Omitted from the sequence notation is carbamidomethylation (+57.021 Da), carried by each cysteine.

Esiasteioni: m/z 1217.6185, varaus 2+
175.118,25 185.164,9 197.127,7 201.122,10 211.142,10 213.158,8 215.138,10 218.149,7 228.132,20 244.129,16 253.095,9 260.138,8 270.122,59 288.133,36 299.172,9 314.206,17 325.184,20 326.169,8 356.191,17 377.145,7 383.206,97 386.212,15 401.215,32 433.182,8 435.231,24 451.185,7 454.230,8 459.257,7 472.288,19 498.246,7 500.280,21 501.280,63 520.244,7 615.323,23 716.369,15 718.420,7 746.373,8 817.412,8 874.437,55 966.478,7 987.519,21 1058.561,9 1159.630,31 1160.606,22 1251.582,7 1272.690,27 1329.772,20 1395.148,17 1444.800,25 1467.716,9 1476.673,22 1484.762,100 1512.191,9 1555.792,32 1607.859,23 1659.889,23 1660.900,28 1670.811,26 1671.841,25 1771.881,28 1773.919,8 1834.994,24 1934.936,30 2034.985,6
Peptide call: WTLVYTDAPDITALGTTNPWAK
ID confidence: 99%
Competing matches: nothing close
Mods: none; Chemical formula: C113H168N26O34; Error: +0.3 ppm; Matched intensity: 60%; Bond coverage: 16 of 21; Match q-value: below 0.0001; Observed mass: 2433.222 Da
Fragment assignments:
- int LV-28, 185.16
- int TL-18, 197.13
- y2-17, 201.12
- int LV, 213.16
- int TL, 215.14
- y2, 218.15
- a2, 260.14
- b2-18, 270.12
- b2, 288.13
- int TLV, 314.21
- int PDI, 326.17
- b3-18, 383.21
- b3, 401.22
- a4, 472.29
- b4, 500.28
- y4, 501.28
- y5, 615.32
- y6, 716.37
- b6-18, 746.37
- y7, 817.41
- y8, 874.44
- y9, 987.52
- y10, 1058.56
- y12, 1272.69
- y14, 1484.76
- y15, 1555.79
- y16, 1670.81
- y17, 1771.88
- y18, 1934.94

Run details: The sample is from Phaeodactylum tricornutum. Sample conditions: material: cells. Peptides were produced with trypsin as the protease. The spectra were recorded on Q Exactive Plus.